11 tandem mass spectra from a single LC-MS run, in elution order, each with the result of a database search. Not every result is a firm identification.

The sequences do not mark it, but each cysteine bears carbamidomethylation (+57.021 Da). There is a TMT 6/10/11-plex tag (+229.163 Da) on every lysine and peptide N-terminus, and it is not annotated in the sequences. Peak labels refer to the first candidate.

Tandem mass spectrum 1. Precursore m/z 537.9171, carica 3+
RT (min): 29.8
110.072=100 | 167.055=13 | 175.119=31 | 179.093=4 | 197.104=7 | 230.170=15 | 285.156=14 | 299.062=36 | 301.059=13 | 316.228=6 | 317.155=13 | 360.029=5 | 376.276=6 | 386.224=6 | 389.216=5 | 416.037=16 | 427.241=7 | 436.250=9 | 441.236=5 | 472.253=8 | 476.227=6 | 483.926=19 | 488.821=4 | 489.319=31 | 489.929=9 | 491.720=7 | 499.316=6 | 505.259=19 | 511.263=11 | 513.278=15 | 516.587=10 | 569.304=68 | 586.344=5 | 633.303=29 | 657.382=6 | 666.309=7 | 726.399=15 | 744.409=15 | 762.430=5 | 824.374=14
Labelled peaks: 175.119 is y1 +R, 389.216 is y3 +VD, 633.303 is y5 +PM[Oxidation], 317.155 is y5^2, 472.253 is y4-64, 569.304 is y5-64, 285.156 is y5-64^2, 386.224 is b2-98, 499.316 is b3-98, 586.344 is b4-98, 666.309 is b4-18, 657.382 is b5-98, 744.409 is b6-98, 824.374 is b6-18, 441.236 is b7-98^2, 505.259 is p-98^3, 516.587 is p-64^3, 110.072 is imm H, 230.170 is whole tag
Best match: S[Phospho]SLSASHPM[Oxidation]VDR
Assignment confidence: 60%
Other candidates: SS[Phospho]LSASHPM[Oxidation]VDR 35%
The peaks do not settle the modification site.

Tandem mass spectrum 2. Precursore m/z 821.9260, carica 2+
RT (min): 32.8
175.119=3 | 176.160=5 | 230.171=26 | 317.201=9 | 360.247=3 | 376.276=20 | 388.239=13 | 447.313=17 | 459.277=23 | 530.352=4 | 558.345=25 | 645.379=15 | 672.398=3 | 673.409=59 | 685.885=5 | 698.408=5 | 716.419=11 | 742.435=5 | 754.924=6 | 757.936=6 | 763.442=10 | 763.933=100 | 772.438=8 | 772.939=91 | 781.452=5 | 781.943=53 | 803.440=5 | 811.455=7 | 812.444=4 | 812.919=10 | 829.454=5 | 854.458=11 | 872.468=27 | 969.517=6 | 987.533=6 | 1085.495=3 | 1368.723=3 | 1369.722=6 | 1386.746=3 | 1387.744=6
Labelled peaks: 376.276 is y1 +K, 447.313 is y2 +A, 673.409 is y4 +PE, 317.201 is b1 +S, 388.239 is b2 +A, 459.277 is b3 +A, 558.345 is b4 +V, 645.379 is b5 +S, 716.419 is b6 +A, 803.440 is b7 +S, 742.435 is y5-98, 829.454 is y6-98, 987.533 is y8-98, 698.408 is b6-18, 872.468 is b8-98, 969.517 is b9-98, 360.247 is a2, 530.352 is a4, 772.939 is p-98^2, 812.919 is p-18^2, 230.171 is whole tag
Best match: SAAVSASS[Phospho]PEAK
Assignment confidence: 99%
Molecular formula: C61[13C]8H118N15[15N]2O26P | Mass error: -0.4 ppm | Stretches of unproven order: P9-E10

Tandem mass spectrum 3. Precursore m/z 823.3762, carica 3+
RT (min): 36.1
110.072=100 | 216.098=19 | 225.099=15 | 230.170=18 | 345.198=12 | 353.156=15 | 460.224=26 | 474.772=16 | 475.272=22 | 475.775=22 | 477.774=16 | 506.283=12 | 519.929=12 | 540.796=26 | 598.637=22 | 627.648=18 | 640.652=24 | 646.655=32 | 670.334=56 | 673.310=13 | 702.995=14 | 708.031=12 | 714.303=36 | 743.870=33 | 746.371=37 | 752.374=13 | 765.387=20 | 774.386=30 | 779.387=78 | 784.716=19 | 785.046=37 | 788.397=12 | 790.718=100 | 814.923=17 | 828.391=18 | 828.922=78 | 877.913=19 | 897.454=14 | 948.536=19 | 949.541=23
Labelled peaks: 714.303 is y7, 345.198 is b1 +D, 460.224 is b2 +D, 477.774 is b4^2 +KH, 506.283 is b5^2 +G, 877.913 is b11^2, 540.796 is b6-98^2, 743.870 is b9-98^2, 779.387 is b10-98^2, 828.922 is b11-98^2, 897.454 is b12-98^2, 790.718 is p-98^3, 216.098 is internal-SGA, 225.099 is internal-HS, 353.156 is internal-HSGA, 110.072 is imm H, 230.170 is whole tag
Best match: DDKHGS[Phospho]YENAVHSGALDD
Assignment confidence: 99%
Molecular formula: C95[13C]8H157N26[15N]2O40P | Mass error: +0.4 ppm | Stretches of unproven order: K3-H4, S6-V11, H12-D18

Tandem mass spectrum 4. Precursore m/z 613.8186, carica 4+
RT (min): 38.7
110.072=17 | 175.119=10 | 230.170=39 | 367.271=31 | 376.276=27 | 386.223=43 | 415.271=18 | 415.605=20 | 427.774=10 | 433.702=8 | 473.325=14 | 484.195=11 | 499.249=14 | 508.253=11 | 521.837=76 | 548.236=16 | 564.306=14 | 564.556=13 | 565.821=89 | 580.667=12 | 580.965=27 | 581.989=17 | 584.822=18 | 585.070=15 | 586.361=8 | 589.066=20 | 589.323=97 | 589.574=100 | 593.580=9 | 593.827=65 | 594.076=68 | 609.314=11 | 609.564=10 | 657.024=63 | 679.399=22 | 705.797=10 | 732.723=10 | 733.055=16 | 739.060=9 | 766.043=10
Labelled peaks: 376.276 is y1 +K, 367.271 is y2^2 +K, 521.837 is y5^2 +PPD, 586.361 is y6^2 +E, 679.399 is y7^2 +W, 657.024 is y12^3, 433.702 is b5^2, 548.236 is b7^2 +ND, 705.797 is b9^2 +WE, 386.223 is b2-98, 499.249 is b7-98^2, 589.323 is p-98^4, 609.314 is p-18^4, 609.564 is p-17^4, 230.170 is whole tag, 589.574 is p-98^4 iso1
Best match: SS[Phospho]PERNDWEPPDKK
Assignment confidence: 85%
Other candidates: S[Phospho]SPERNDWEPPDKK 15%
The peaks do not settle the modification site.
Molecular formula: C96[13C]12H170N24[15N]3O35P | Mass error: +2.0 ppm | Stretches of unproven order: S1-S2, P3-R5, N6-D7, P10-D12

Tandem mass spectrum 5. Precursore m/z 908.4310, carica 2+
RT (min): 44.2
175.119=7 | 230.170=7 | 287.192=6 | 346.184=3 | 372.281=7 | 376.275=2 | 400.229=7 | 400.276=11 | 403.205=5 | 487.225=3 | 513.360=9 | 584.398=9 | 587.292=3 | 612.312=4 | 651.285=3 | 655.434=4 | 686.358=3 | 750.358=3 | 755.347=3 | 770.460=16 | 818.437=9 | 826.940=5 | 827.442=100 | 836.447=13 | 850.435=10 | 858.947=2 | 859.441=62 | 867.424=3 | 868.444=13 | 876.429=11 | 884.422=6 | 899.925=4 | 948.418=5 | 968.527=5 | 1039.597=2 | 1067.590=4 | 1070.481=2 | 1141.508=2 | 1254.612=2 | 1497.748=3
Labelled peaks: 175.119 is y1 +R, 346.184 is y3 +GN, 651.285 is y6 +GTM[Oxidation], 750.358 is y7 +V, 287.192 is b1 +G, 400.276 is b2 +I, 513.360 is b3 +L, 584.398 is b4 +A, 655.434 is b5 +A, 770.460 is b6 +D, 587.292 is y6-64, 686.358 is y7-64, 948.418 is y9-98, 968.527 is b8-98, 1067.590 is b9-98, 372.281 is a2, 859.441 is p-98^2, 876.429 is p-64^2, 899.925 is p-17^2, 230.170 is whole tag
Best match: GILAADES[Phospho]VGTM[Oxidation]GNR
Assignment confidence: 99%
Molecular formula: C68[13C]4H124N20[15N]O29PS | Mass error: +2.1 ppm | Stretches of unproven order: E7-S8, G10-M12, G13-N14

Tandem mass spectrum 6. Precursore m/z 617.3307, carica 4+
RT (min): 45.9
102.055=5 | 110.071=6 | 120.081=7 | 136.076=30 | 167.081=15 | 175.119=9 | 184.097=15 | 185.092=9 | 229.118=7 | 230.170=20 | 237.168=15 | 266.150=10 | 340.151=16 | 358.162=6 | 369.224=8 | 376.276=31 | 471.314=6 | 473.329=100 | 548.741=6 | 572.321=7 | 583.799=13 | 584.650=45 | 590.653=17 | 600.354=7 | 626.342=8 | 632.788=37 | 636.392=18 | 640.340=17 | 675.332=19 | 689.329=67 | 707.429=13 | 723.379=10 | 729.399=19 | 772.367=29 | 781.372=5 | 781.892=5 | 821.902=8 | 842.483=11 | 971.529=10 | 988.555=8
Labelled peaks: 376.276 is y1 +K, 473.329 is y2 +P, 237.168 is y2^2, 636.392 is y3 +Y, 707.429 is y4 +A, 548.741 is b7^2, 632.788 is b9^2 +PA, 689.329 is b10^2 +I, 781.372 is b12^2 +PS, 583.799 is b9-98^2, 640.340 is b10-98^2, 772.367 is b12-18^2, 821.902 is b13-18^2, 167.081 is internal-PS-18, 185.092 is internal-PS, 110.071 is imm H, 136.076 is imm Y, 230.170 is whole tag
Best match: RYS[Phospho]DHAGPAIPSVVAYPK
Assignment confidence: 85%
Molecular formula: C104[13C]8H175N26[15N]2O32P | Mass error: +2.6 ppm | Stretches of unproven order: R1-G7, P8-A9, P11-S12

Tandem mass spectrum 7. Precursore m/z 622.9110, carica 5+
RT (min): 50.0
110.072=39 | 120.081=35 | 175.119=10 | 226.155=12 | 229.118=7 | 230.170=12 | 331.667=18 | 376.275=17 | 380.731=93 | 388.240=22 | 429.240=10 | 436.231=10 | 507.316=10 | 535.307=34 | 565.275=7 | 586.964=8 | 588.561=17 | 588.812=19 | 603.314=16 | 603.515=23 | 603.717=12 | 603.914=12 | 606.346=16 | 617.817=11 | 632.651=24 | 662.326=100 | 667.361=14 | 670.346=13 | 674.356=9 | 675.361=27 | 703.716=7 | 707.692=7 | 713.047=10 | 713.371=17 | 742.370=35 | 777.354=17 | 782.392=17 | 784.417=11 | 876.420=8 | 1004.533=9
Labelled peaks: 175.119 is y1 +R, 436.231 is y3 +NF, 565.275 is y4 +E, 662.326 is y5 +P, 331.667 is y5^2, 777.354 is y6 +D, 876.420 is y7 +V, 586.964 is y12^3, 632.651 is y13^3 +H, 670.346 is y14^3 +L, 742.370 is y16^3 +SE, 388.240 is b2 +GT, 535.307 is b3 +F, 606.346 is b4 +A, 675.361 is b5-98, 1004.533 is b8-98, 507.316 is a3, 603.314 is p-98^5, 110.072 is imm H, 120.081 is imm F, 230.170 is whole tag, 603.515 is p-98^5 iso1, 603.717 is p-98^5 iso2, 603.914 is p-98^5 iso3
Best match: GTFAS[Phospho]LSELHCDKLHVDPENFR
Assignment confidence: 70%
Other candidates: GTFASLS[Phospho]ELHCDKLHVDPENFR 30%
The peaks do not settle the modification site.

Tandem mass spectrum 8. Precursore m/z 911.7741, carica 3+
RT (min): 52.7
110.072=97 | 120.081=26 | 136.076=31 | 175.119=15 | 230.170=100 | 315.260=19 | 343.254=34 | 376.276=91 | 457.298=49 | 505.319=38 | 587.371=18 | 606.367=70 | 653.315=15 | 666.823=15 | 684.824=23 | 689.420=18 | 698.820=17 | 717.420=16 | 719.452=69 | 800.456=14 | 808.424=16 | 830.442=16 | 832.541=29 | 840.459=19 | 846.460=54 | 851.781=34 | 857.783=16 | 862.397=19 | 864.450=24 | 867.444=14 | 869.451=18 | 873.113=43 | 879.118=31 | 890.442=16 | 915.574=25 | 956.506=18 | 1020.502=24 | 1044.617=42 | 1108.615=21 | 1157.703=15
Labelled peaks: 376.276 is y1 +K, 505.319 is y2 +E, 606.367 is y3 +T, 719.452 is y4 +L, 832.541 is y5 +I, 1108.615 is y7 +EM[Oxidation], 808.424 is y11^2, 343.254 is b1 +I, 457.298 is b2 +N, 717.420 is b4 +PY, 864.450 is b5 +M[Oxidation], 915.574 is y6-64, 1044.617 is y7-64, 1157.703 is y8-64, 800.456 is b5-64, 1020.502 is b7-98, 315.260 is a1, 689.420 is a4, 879.118 is p-98^3, 890.442 is p-64^3, 110.072 is imm H, 136.076 is imm Y, 230.170 is whole tag
Best match: INPYM[Oxidation]SS[Phospho]PCHIEM[Oxidation]ILTEK
Assignment confidence: 75%
Other candidates: INPYM[Oxidation]S[Phospho]SPCHIEM[Oxidation]ILTEK 20%
The peaks do not settle the modification site.

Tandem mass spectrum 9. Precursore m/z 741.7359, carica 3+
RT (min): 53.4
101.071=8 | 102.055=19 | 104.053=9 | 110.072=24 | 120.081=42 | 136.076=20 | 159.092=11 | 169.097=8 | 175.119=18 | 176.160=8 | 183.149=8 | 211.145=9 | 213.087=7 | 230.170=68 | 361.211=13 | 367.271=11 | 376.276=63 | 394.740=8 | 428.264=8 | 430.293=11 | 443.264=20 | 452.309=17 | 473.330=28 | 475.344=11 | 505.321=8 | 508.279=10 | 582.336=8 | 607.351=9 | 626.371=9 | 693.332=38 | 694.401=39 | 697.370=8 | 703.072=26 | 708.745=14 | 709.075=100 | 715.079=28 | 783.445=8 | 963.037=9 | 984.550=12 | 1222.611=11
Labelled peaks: 376.276 is y1 +K, 367.271 is y2^2 +K, 361.211 is b1 +M, 508.279 is b2 +F, 607.351 is b3 +V, 1222.611 is b9, 984.550 is y4-17, 452.309 is y4-98^2, 709.075 is p-98^3, 104.053 is imm M, 120.081 is imm F, 159.092 is imm W, 230.170 is whole tag
Best match: MFVGGLSWDTS[Phospho]KK
Assignment confidence: 65%
Other candidates: MFVGGLSWDT[Phospho]SKK 30%
The peaks do not settle the modification site.

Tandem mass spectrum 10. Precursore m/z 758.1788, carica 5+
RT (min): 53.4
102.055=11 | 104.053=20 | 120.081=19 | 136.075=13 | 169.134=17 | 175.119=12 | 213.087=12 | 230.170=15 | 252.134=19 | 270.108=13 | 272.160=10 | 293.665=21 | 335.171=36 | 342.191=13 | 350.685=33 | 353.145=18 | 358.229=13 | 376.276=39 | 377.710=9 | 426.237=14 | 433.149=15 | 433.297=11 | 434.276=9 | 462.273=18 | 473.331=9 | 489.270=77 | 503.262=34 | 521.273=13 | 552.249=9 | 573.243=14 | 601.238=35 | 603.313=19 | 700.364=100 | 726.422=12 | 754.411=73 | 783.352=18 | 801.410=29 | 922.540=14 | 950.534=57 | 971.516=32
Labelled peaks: 175.119 is y1 +R, 603.313 is y5, 700.364 is y6 +P, 350.685 is y6^2, 801.410 is y7 +T, 971.516 is y9 +GL, 358.229 is b2 +GA, 489.270 is b3 +M, 754.411 is b6 +PPA, 950.534 is b8 +PV, 726.422 is a6, 922.540 is a8, 213.087 is internal-PD, 252.134 is internal-PPG, 270.108 is internal-PDG, 272.160 is internal-GTL, 433.149 is internal-PPGT[Phospho], 462.273 is internal-PPAPV, 521.273 is internal-PPGPAT, 601.238 is internal-PPGT[Phospho]PA, 102.055 is imm E, 104.053 is imm M, 230.170 is whole tag
Best match: GAMPPAPVPPGT[Phospho]PAPPGPATMMPDGTLGLTPPTTER
Assignment confidence: 60%
Other candidates: GAMPPAPVPPGTPAPPGPATMMPDGT[Phospho]LGLTPPTTER 25%; GAMPPAPVPPGTPAPPGPAT[Phospho]MMPDGTLGLTPPTTER 5%
The peaks do not settle the modification site.

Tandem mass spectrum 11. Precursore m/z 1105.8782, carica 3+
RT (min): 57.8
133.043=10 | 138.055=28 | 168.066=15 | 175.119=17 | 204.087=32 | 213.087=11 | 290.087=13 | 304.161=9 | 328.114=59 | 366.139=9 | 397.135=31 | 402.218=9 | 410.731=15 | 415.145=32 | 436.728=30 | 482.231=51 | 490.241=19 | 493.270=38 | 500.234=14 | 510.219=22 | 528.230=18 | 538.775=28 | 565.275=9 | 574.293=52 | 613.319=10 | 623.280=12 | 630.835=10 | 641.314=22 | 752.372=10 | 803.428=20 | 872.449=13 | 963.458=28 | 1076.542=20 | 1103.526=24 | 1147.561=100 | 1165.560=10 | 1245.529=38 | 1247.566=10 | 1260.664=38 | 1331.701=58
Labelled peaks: 175.119 is y1 +R, 304.161 is y2 +E, 490.241 is y3 +W, 752.372 is y5 +YV, 1245.529 is y10, 803.428 is b6, 963.458 is b7 +C, 1076.542 is b8 +I, 1260.664 is b10 +AL, 1331.701 is b11 +A, 328.114 is internal-PDD, 415.145 is internal-PDDS, 528.230 is internal-PDDSL, 641.314 is internal-PDDSLL, 133.043 is imm C(cam)
Best match: VTMGGQCIALAPDDSLLVPAGTS[Phospho]YVWER
Assignment confidence: 55%
Other candidates: VTMGGQCIALAPDDSLLVPAGT[Phospho]SYVWER 20%; VTMGGQCIALAPDDS[Phospho]LLVPAGTSYVWER 5%; VTMGGQCIALAPDDSLLVPAGTSY[Phospho]VWER 5%
The peaks do not settle the modification site.

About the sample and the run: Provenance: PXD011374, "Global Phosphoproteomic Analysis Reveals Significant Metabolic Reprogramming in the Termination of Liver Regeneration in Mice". The sample originates from Mus musculus. Conditions of this sample: material: liver; extract: phosphopeptides (IMAC enrichment). The sample was digested using trypsin. Precursors were fragmented using HCD; instrument: Q Exactive Plus.